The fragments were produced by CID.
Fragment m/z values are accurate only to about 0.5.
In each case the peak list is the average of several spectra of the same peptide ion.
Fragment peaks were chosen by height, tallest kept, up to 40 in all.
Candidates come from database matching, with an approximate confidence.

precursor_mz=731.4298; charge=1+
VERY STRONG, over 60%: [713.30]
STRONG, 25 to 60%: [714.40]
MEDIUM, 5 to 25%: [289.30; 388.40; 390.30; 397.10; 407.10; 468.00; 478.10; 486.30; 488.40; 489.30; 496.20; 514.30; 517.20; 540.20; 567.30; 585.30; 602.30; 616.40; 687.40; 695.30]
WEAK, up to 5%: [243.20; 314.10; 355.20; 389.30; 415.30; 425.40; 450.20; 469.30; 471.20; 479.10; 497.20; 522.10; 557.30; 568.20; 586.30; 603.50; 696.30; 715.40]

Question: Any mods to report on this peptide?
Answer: Modifications to report: none.

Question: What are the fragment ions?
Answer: {"y4": 390.30, "a5": 486.30, "y5": 489.30, "b5-H2O": 496.20, "b5-H2O iso1": 497.20, "b5": 514.30, "b6-H2O": 567.30, "b6-H2O iso1": 568.20, "b6": 585.30, "b6 iso1": 586.30, "y6": 602.30, "precursor-H2O": 713.30}

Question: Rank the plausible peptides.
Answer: {"ELVTAAK": 0.99}

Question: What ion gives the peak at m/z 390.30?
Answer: m/z 390.30 is y4: the last 4 residues (TAAK), charge 1+.

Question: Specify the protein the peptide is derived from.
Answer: Probable transcriptional regulatory protein YebC (yebC, P0A8A0), residues 31 to 37.